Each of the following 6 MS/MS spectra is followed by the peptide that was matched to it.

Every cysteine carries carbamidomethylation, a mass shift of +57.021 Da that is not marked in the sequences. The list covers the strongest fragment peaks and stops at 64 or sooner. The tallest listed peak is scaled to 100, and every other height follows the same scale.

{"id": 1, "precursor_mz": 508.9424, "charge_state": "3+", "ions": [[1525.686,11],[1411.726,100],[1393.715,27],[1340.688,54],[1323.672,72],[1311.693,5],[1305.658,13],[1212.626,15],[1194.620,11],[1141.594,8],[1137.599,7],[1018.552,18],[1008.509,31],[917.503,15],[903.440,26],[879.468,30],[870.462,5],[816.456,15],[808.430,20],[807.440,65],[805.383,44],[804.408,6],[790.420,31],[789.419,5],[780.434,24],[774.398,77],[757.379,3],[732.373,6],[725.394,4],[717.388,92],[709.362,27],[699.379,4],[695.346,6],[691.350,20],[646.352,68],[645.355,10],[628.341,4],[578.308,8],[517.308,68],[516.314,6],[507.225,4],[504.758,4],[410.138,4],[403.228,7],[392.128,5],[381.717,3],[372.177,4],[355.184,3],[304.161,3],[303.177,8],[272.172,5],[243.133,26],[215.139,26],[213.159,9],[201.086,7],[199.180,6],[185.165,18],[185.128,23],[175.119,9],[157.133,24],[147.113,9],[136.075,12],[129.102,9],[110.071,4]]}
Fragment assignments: y1 +R = 175.119, y2 +Q = 303.177, y4 +LT = 517.308, y5 +E = 646.352, y6 +A = 717.388, y7 +V = 816.456, y8 +T = 917.503, y9 +T = 1018.552, y10^2 +H = 578.308, y11 +G = 1212.626, y12 +Q = 1340.688, y13 +A = 1411.726, b2 +LA = 185.128, b7 = 709.362, b7^2 = 355.184, b8 +V = 808.430, b9 +A = 879.468, b10 +E = 1008.509, b10^2 = 504.758, y5-H2O = 628.341, y6-H2O = 699.379, y10-H2O = 1137.599, y11-H2O = 1194.620, y12-NH3 = 1323.672, y13-H2O = 1393.715, b7-H2O = 691.350, b8-H2O = 790.420, a2 = 157.133, a8 = 780.434, int AE = 201.086, int LT = 215.139, int EL = 243.133, Imm-H = 110.071
Assignment: LAQGHTTVAELTQR
Probability: 0.99
Alternative assignments: none
PTMs: none; Bonds covered: 12 of 13; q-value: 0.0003; Observed mass: 1523.805 Da

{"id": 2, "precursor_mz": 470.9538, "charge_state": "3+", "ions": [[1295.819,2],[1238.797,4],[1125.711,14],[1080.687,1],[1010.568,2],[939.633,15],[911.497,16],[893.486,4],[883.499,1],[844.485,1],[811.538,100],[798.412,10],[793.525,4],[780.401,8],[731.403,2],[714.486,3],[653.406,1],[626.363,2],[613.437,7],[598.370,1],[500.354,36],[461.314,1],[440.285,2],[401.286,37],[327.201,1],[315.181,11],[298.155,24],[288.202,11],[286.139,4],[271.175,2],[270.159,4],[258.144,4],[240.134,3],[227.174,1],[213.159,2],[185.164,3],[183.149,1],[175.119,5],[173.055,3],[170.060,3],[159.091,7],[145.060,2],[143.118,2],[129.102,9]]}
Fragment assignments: y1 +R = 175.119, y2 +L = 288.202, y3 +I = 401.286, y4 +V = 500.354, y5 +L = 613.437, y6 +T = 714.486, y7 +P = 811.538, y8 +K = 939.633, y9 +W = 1125.711, y10 +I = 1238.797, y11 +G = 1295.819, b2 +DG = 173.055, b3 +I = 286.139, b7 = 798.412, b8 +L = 911.497, b9 +V = 1010.568, y2-NH3 = 271.175, y7-H2O = 793.525, y8-H2O^2 = 461.314, b7-H2O = 780.401, b8-H2O = 893.486, a2 = 145.060, a3 = 258.144, a8 = 883.499, int LV-CO = 185.164, int LV = 213.159, int IL = 227.174, int WK = 315.181, int KPT = 327.201, int KPTL = 440.285, Imm-W = 159.091
Assignment: DGIWKPTLVILR
Probability: 0.99
Alternative assignments: none
PTMs: none; Bonds covered: 11 of 11; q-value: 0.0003; Observed mass: 1409.840 Da

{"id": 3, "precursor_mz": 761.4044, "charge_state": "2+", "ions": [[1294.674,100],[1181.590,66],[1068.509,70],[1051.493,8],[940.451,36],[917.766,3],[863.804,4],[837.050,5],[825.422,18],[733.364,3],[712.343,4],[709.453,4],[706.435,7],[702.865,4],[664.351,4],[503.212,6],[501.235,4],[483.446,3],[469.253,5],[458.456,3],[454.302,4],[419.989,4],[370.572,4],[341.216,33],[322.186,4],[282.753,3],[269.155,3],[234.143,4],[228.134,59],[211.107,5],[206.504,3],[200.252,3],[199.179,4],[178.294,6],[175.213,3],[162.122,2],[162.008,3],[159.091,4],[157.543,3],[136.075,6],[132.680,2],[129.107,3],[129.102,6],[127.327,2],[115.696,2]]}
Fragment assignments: y2 +FR = 322.186, y3 +F = 469.253, y5 +QD = 712.343, y6 +L = 825.422, y7 +D = 940.451, y8 +Q = 1068.509, y9 +L = 1181.590, y10 +L = 1294.674, b2 +VQ = 228.134, b3 +L = 341.216, b4 +L = 454.302, y8-NH3 = 1051.493, y11-H2O^2 = 702.865, b2-NH3 = 211.107
Assignment: VQLLQDLQDFFR
Probability: 0.99
Alternative assignments: none
PTMs: none; Bonds covered: 8 of 11; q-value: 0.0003; Observed mass: 1520.794 Da

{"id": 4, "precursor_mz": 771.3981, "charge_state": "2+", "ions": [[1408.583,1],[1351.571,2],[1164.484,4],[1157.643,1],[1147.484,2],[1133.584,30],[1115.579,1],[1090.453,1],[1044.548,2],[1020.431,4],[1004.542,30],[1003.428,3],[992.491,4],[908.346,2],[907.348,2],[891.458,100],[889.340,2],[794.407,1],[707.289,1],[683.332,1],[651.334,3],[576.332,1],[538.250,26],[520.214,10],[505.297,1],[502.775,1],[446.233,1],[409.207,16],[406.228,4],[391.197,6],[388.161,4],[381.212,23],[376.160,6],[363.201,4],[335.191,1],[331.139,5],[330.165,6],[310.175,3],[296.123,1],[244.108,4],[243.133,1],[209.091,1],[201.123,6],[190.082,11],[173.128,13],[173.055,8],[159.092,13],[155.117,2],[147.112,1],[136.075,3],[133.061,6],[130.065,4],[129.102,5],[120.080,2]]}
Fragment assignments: y1 +K = 147.112, y3 +ST = 335.191, y4 +A = 406.228, y5 +V = 505.297, y6 +A = 576.332, y8 +SM = 794.407, y9 +P = 891.458, y9^2 = 446.233, y10 +L = 1004.542, y10^2 = 502.775, y11 +E = 1133.584, b2 +(pyro)-QP = 209.091, b3 +S = 296.123, b4 +I = 409.207, b5 +E = 538.250, b6 +L = 651.334, y1-H2O = 129.102, y11-H2O = 1115.579, b4-H2O = 391.197, a4 = 381.212, int SI-CO = 173.128, int SI = 201.123, int IE = 243.133, int SIE = 330.165
Assignment: (pyro)-QPSIELPSMAVASTK
Probability: 0.99
Alternative assignments: none
PTMs: cyclisation to pyroglutamate on the N-terminus; Bonds covered: 11 of 14; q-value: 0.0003; Observed mass: 1540.782 Da

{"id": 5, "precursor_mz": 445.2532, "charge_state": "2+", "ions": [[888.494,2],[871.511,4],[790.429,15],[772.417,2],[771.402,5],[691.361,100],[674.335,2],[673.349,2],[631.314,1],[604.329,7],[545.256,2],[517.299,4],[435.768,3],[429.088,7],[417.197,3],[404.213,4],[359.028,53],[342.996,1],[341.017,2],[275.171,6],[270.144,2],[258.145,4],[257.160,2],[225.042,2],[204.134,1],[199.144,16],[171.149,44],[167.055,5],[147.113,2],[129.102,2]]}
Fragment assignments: y1 +K = 147.113, y2 +Q = 275.171, y3 +E = 404.213, y4 +I = 517.299, y5 +S = 604.329, y6 +S = 691.361, y7 +V = 790.429, b2 +VV = 199.144, y1-H2O = 129.102, y2-H2O = 257.160, y2-NH3 = 258.145, y6-H2O = 673.349, y6-NH3 = 674.335, y7-H2O = 772.417, a2 = 171.149, int SSIE = 417.197
Assignment: VVSSIEQK
Probability: 0.99
Alternative assignments: none
PTMs: none; Bonds covered: 7 of 7; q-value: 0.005; Observed mass: 888.492 Da

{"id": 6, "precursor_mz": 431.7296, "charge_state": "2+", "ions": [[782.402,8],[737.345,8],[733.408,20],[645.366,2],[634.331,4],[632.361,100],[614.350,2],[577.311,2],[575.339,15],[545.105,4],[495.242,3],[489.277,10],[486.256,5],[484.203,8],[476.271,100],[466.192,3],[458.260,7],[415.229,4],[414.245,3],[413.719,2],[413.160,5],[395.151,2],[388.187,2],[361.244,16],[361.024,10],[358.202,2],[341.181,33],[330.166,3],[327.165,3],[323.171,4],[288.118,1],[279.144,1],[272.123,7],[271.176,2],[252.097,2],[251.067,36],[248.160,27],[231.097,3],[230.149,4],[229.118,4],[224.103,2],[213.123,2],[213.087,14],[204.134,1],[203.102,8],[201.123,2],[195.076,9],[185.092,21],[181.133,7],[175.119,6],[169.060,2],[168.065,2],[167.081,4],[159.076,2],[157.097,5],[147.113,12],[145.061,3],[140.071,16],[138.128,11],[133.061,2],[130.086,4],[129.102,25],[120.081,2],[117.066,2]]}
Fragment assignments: y1 +K = 147.113, y2 +T = 248.160, y3 +L = 361.244, y4 +D = 476.271, y5 +V = 575.339, y6 +G = 632.361, y7 +T = 733.408, b2 +ET = 231.097, b3 +G = 288.118, y1-H2O = 129.102, y1-NH3 = 130.086, y2-H2O = 230.149, y4-H2O = 458.260, y6-H2O = 614.350, y7-H2O^2 = 358.202, b2-H2O = 213.087, b5-H2O = 484.203, a2 = 203.102, int GV = 157.097, int TG = 159.076, int DL-CO = 201.123, int DL = 229.118, int GVD = 272.123, int DLT = 330.166
Assignment: ETGVDLTK
Probability: 0.98
Alternative assignments: none
PTMs: none; Bonds covered: 7 of 7; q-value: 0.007; Observed mass: 861.445 Da

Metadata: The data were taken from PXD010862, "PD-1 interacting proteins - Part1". The sample analysed here came from Mus musculus. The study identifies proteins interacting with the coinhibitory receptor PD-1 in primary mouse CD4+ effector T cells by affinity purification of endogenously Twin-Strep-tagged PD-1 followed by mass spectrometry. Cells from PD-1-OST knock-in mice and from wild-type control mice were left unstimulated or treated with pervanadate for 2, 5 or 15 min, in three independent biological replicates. Digestion of the proteins employed trypsin. The data come from Orbitrap Fusion Lumos. Fragment m/z values are singly charged equivalents where a charge could be assigned, and as recorded otherwise.